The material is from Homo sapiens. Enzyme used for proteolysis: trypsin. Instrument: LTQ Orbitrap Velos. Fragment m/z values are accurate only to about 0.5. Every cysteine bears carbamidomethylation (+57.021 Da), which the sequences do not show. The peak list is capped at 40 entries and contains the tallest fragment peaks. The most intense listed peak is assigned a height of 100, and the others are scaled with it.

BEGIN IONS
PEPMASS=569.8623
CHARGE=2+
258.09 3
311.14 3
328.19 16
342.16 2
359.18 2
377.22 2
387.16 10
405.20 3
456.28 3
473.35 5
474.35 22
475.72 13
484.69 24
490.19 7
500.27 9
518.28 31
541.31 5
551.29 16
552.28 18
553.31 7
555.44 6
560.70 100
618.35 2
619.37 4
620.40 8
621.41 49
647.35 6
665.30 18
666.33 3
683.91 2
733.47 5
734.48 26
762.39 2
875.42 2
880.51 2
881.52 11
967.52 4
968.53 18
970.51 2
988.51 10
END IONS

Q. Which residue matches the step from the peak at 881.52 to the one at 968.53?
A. Observed 87.01, residue mass 87.03, matched to serine (S).

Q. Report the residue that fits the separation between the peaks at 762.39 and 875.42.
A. The gap is 113.03, which matches leucine or isoleucine (L/I), residue mass 113.08.

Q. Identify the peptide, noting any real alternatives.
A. GLSFLFPLLK(+4.03) (confidence 0.99)

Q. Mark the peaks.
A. 560.70 (precursor-18^2+) | 621.41 (y5) | 518.28 (b5) | 734.48 (y6) | 484.69 (y8^2+) | 474.35 (y4) | 968.53 (y8) | 665.30 (b6) | 475.72 (y8-18^2+) | 881.52 (y7) | 988.51 (b9) | 387.16 (b4-18) | 500.27 (b5-18) | 490.19 (a5) | 647.35 (b6-18) | 541.31 (y9^2+) | 258.09 (b3) | 405.20 (b4) | 456.28 (y4-18) | 311.14 (y5^2+) | 666.33 (b6 M+1) | 875.42 (b8) | 970.51 (b9-18) | 762.39 (b7)